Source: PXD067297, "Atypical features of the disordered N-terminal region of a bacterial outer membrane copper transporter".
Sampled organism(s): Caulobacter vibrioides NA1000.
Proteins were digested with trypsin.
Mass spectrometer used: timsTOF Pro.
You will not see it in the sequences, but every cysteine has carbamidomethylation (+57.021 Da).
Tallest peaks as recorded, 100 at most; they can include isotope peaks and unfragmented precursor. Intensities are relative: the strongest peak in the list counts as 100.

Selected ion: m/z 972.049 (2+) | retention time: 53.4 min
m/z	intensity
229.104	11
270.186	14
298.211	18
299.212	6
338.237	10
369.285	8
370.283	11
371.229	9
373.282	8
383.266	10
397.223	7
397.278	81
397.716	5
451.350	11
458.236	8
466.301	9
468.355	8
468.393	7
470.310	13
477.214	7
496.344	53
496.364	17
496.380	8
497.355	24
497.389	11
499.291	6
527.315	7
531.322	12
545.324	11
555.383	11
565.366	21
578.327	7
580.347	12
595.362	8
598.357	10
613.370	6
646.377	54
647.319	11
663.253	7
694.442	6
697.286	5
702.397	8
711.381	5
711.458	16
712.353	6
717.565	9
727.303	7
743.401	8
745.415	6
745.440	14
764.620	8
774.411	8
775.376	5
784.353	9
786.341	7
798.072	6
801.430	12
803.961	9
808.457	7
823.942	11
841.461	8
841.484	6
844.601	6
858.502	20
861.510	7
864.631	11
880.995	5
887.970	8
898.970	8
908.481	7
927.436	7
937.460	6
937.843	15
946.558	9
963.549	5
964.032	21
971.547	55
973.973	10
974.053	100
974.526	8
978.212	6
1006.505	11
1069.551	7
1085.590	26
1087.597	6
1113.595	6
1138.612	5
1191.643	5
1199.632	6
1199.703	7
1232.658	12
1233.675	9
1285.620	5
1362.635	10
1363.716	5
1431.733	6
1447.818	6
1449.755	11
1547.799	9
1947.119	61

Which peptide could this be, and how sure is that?
IAIVVSQFNPEVTDGLLK, very high

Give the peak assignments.
298.211	b3
299.212	b3 M+1
369.285	a4
373.282	y3
383.266	AIVV internal
397.278	b4
468.355	a5
496.344	b5
527.315	y5-H2O
545.324	y5
565.366	b6-H2O
646.377	y6
745.440	y7
841.484	b8-NH3
858.502	b8
963.549	precursor-NH3^2
1085.590	y10
1232.658	y11